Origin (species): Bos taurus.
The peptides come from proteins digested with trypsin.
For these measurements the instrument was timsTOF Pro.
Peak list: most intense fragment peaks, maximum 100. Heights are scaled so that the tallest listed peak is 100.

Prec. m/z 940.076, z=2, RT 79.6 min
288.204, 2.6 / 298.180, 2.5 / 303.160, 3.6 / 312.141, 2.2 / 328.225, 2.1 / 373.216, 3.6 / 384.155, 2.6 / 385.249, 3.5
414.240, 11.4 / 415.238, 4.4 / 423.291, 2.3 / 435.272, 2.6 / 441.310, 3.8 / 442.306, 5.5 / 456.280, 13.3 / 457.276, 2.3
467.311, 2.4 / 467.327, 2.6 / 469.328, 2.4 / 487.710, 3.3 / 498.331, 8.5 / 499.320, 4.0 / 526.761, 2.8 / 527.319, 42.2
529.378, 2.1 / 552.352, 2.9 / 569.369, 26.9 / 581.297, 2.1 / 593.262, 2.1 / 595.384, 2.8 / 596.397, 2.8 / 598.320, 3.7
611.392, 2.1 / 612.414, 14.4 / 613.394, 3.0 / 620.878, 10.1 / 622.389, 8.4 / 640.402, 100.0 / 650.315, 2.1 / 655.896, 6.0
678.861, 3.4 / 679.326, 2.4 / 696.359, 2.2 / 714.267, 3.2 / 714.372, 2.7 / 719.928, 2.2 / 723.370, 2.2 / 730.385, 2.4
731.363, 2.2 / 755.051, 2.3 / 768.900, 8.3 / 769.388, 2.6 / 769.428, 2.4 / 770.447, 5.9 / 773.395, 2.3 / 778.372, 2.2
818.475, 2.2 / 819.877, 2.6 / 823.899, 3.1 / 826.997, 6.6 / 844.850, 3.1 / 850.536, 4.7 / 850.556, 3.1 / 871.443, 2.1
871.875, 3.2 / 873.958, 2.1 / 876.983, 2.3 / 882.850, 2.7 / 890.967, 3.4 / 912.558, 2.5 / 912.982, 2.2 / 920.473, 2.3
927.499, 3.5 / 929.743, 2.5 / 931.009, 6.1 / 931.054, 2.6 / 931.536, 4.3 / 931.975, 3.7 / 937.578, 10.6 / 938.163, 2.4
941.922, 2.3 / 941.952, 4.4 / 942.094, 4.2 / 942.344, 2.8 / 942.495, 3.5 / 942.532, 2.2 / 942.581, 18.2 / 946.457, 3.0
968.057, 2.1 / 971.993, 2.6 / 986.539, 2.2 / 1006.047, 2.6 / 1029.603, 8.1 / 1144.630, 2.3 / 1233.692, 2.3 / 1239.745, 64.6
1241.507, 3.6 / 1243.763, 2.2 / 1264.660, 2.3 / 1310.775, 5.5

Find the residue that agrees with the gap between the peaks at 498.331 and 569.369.
The match is alanine (A): gap 71.038, residue mass 71.037.

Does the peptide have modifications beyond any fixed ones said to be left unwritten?
No.

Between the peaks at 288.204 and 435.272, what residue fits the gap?
Spacing 147.068 -> phenylalanine (F), residue mass 147.068.

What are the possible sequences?
LLITGAAPISPPVLTFLR (secure)

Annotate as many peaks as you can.
288.204: y2, 328.225: internal LIT, 385.249: internal LITG, 423.291: b4-H2O, 435.272: y3, 441.310: b4, 498.331: b5, 569.369: b6, 622.389: b7-H2O, 640.402: b7, 655.896: y12++, 719.928: y14++, 770.447: y15++, 818.475: y16-NH3++, 826.997: y16++, 850.536: b9, 931.054: precursor-H2O++, 937.578: b10, 942.581: y8, 1029.603: y9, 1239.745: y11, 1310.775: y12

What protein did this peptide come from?
Long-chain-fatty-acid--CoA ligase (ACSL5, A0AAA9U1A1), residues 448 to 465.

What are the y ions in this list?
y2, y3, y8, y9, y11, y12, y14, y15 and y16.

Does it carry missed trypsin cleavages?
There are none.